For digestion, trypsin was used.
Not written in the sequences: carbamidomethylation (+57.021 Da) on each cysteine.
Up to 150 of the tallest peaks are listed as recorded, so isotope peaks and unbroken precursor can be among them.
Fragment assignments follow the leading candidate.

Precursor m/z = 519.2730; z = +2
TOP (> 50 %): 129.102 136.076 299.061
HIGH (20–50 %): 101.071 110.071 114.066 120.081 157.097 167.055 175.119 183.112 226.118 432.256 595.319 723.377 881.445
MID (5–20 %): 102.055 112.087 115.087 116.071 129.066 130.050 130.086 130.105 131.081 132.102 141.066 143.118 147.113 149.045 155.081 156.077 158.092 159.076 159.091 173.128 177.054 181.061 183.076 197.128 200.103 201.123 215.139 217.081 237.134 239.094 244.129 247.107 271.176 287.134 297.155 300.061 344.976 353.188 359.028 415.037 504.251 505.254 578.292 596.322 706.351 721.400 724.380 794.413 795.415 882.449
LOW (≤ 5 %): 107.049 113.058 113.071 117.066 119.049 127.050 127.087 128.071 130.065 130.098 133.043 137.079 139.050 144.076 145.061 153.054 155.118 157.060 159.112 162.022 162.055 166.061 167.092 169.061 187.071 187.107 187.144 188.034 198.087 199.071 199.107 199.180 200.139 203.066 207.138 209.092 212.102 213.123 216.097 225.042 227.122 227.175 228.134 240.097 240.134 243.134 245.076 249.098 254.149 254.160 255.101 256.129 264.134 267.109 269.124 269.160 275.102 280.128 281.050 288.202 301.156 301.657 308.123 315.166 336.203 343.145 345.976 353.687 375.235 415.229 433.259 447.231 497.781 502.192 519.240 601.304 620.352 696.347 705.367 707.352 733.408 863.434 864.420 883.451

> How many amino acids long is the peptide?
Number of residues: 9.

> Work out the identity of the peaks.
175.119	y1
288.202	y2
375.235	y3
432.256	y4
595.319	y5
723.377	y6
794.413	y7
881.445	y8
157.097	b1
244.129	b2
315.166	b3
158.092	y1-NH3
271.176	y2-NH3
415.229	y4-NH3
578.292	y5-NH3
705.367	y6-H2O
706.351	y6-NH3
353.188	y6-H2O²⁺
864.420	y8-NH3
226.118	b2-H2O
297.155	b3-H2O
129.102	a1
117.066	int(GS-CO)
127.050	int(GS-H2O)
131.081	int(SA-CO)
141.066	int(SA-H2O)
145.061	int(GS)
159.076	int(SA)
173.128	int(SL-CO)
183.112	int(SL-H2O)
200.103	int(AQ)
201.123	int(SL)
269.124	int(SAQ-H2O)
287.134	int(SAQ)
308.123	int(YGS)
101.071	Imm-Q
112.087	Imm-R-NH3
136.076	Imm-Y
137.079	Imm-Y isotope
227.122	b2-H2O isotope
353.687	y6-H2O²⁺ isotope
433.259	y4 isotope
596.322	y5 isotope
707.352	y6-NH3 isotope
724.380	y6 isotope
795.415	y7 isotope
882.449	y8 isotope
883.451	y8 2nd isotope

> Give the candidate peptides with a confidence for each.
  [+43.0058]-LSAQYGSLR (high)

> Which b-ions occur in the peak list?
b1, b2 and b3.

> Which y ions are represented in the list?
y1, y2, y3, y4, y5, y6, y7 and y8.

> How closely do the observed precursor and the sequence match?
The m/z should be 519.2724 in theory, so the error is +1.2 ppm.

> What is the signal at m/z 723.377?
You are looking at y6 at m/z 723.377, which corresponds to the last 6 residues (QYGSLR), charge 1+.